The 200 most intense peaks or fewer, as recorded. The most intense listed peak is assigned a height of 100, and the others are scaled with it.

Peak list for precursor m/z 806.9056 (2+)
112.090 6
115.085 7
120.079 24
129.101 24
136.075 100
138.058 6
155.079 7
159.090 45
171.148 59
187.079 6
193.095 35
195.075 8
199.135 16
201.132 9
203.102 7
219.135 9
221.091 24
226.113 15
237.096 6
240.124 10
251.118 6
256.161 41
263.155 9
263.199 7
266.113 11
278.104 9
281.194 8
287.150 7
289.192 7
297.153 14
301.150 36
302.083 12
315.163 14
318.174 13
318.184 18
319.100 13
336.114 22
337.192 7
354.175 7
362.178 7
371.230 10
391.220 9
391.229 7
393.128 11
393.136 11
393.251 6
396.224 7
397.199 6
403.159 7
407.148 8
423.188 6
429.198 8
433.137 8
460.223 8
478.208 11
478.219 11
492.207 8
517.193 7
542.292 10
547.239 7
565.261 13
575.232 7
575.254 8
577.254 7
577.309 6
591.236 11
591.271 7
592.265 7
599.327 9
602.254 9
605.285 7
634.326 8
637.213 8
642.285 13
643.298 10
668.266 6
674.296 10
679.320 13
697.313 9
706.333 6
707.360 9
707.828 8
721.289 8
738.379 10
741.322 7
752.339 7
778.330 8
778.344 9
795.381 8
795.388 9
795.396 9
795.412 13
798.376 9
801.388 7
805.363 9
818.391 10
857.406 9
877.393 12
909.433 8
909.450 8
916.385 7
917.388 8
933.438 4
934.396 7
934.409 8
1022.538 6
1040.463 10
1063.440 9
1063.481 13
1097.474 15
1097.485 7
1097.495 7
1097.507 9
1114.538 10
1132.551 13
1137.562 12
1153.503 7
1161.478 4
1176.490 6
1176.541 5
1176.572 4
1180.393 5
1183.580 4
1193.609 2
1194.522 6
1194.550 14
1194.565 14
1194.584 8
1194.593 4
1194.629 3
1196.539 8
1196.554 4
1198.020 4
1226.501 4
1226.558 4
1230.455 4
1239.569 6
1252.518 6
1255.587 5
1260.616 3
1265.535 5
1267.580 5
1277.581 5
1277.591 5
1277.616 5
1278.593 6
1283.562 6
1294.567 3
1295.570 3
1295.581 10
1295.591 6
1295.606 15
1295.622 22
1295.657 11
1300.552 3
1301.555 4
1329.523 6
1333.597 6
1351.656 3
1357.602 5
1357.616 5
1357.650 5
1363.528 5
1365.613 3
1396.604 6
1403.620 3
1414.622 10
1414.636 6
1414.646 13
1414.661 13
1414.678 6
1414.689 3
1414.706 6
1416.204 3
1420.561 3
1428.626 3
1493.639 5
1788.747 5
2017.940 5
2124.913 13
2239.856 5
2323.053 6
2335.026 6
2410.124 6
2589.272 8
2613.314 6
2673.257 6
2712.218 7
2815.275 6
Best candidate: VVGYGDLNGKEYWL
How sure: 99%
Modified residues: none
Formula: C76H109N17O22
Precursor error: +2.1 ppm
Cleavages seen: 10 of 13
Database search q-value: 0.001
Protein match: Cathepsin S (CTSS, P25774)
Measured neutral mass: 1611.797 Da
Residues whose order the peaks leave open: K10-E11, W13-L14
Matched peaks: 136.075: imm Y; 159.090: imm W; 171.148: a2; 256.161: b3; 297.153: internal GKE-H2O; 315.163: internal GKE; 318.184: y2; 393.136: internal GYGD; 591.271: b6; 592.265: y4-H2O; 679.320: y11²⁺; 707.828: y12²⁺; 738.379: y5; 795.396: y6; 798.376: precursor-NH3²⁺; 801.388: b8-NH3; 818.391: b8; 857.406: b9-H2O; 909.450: y7; 1022.538: y8; 1114.538: b11-H2O; 1132.551: b11; 1137.562: y9; 1176.572: y10-H2O; 1194.584: y10; 1277.616: b12-H2O; 1278.593: b12-NH3; 1295.622: b12; 1357.650: y11; 1414.661: y12

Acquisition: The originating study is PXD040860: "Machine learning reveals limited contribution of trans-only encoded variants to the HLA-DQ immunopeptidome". The specimen is from Homo sapiens. The sample: run type: fraction series; strain: IHW09061; material: HLA-homozygous B lymphoblastoid cells; medium: RPMI with 15% fetal bovine serum and sodium pyruvate; extract: HLA-DQ-bound peptides (SPVL3 antibody affinity eluate); fraction: RP-HPLC fraction 24. Digestion protocol: none (no protease). Mass spectrometer: TripleTOF 5600.